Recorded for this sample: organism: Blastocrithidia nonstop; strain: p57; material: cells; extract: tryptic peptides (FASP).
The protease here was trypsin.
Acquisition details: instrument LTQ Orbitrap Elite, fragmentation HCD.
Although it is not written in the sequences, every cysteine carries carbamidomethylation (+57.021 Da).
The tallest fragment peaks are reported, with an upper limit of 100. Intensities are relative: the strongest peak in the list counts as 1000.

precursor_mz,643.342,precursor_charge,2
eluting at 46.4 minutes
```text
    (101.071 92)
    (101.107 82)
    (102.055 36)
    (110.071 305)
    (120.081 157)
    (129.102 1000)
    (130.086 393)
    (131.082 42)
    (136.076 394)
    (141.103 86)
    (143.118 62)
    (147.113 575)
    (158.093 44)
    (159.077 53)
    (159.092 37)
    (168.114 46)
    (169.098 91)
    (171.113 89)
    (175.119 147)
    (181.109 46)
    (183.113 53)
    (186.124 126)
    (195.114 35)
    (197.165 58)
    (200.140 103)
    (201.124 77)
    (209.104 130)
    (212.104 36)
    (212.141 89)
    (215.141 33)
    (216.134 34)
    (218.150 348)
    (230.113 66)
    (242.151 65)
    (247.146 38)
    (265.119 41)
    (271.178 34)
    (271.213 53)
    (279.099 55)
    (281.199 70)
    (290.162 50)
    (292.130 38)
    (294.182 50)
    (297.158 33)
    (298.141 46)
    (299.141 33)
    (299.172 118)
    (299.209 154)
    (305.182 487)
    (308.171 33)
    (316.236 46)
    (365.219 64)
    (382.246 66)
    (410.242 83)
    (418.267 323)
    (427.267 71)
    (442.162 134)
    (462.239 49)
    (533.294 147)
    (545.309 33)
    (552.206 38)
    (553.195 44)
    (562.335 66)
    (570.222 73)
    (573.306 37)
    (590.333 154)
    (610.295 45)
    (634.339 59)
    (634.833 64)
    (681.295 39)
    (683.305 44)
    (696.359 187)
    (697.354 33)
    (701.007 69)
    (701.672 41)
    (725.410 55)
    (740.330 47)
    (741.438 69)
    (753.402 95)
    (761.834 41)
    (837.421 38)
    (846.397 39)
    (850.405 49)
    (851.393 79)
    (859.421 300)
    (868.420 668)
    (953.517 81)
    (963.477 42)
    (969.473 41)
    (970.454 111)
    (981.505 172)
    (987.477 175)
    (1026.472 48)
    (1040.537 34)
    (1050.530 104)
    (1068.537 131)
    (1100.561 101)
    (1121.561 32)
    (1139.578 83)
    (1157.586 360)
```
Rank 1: KGLQYYDISAK
Assignment confidence: very strong, 99%
PTMs: none; Elemental formula: C59H92N14O18; Theoretical neutral mass: 1284.6714 Da; Cleavages seen: 10 of 10; Order taken from the database: none
Explained peaks:
147.113	y(1)
218.150	y(2)
305.182	y(3)
418.267	y(4)
533.294	y(5)
696.359	y(6)
859.421	y(7)
987.477	y(8)
1100.561	y(9)
1157.586	y(10)
186.124	b(2)
299.209	b(3)
427.267	b(4)
590.333	b(5)
868.420	b(7)
981.505	b(8)
1068.537	b(9)
1139.578	b(10)
129.102	y(1)-H2O
130.086	y(1)-NH3
200.140	y(2)-H2O
201.124	y(2)-NH3
969.473	y(8)-H2O
970.454	y(8)-NH3
168.114	b(2)-H2O
169.098	b(2)-NH3
281.199	b(3)-H2O
410.242	b(4)-NH3
573.306	b(5)-NH3
850.405	b(7)-H2O
851.393	b(7)-NH3
1050.530	b(9)-H2O
1121.561	b(10)-H2O
101.107	a(1)
271.213	a(3)
562.335	a(5)
953.517	a(8)
1040.537	a(9)
634.339	p-H2O^2
634.833	p-NH3^2
131.082	internal SA-CO
143.118	internal GL-CO
159.077	internal SA
171.113	internal GL
242.151	internal LQ
279.099	internal YD
292.130	internal QY
299.172	internal GLQ
442.162	internal YYD
462.239	internal GLQY
570.222	internal QYYD
101.071	imm. Q
136.076	imm. Y